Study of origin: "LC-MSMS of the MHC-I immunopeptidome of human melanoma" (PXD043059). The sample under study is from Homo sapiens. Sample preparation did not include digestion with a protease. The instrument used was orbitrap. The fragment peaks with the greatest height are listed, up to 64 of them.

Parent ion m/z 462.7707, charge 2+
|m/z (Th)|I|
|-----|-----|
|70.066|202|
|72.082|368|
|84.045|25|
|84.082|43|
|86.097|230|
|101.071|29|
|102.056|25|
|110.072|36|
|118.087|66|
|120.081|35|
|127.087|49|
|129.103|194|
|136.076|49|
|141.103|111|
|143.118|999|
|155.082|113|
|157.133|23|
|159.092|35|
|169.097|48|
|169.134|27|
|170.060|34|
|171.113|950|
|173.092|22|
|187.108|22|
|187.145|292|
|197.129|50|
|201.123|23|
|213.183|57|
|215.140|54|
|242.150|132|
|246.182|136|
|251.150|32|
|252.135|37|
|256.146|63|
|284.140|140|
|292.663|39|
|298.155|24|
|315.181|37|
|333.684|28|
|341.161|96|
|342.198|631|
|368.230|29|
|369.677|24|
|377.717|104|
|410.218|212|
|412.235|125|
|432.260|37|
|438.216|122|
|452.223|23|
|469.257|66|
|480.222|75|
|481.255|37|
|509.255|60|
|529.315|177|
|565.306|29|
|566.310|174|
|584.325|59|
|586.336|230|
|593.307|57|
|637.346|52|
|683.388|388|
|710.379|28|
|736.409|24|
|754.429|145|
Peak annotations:
118.087 y1
246.182 y2
432.260 y3
529.315 y4
586.336 y5
683.388 y6
342.198 y6++
754.429 y7
377.717 y7++
171.113 b2
242.150 b3
333.684 y6-NH3++
143.118 a2
127.087 int. PG-CO
141.103 int. AP-CO
155.082 int. PG
169.097 int. AP
252.135 int. PGP
256.146 int. PW-CO
284.140 int. PW
315.181 int. WK
341.161 int. GPW
412.235 int. PWK
438.216 int. PGPW
469.257 int. GPWK
566.310 int. PGPWK
70.066 Imm-P
72.082 Imm-V
84.082 Imm-K-NH3
159.092 Imm-W
Top hit: AVAPGPWKV
Chance of being right: 0.99
Calculated monoisotopic mass: 923.5229 Da; Error: +4.3 ppm; Matched intensity: 74%; Cleavages seen: 7 of 8; Protein: Membrane-associated guanylate kinase, WW and PDZ domain-containing protein 2 (MAGI2, Q86UL8); Location: 1428-1436; Measured neutral mass: 923.527 Da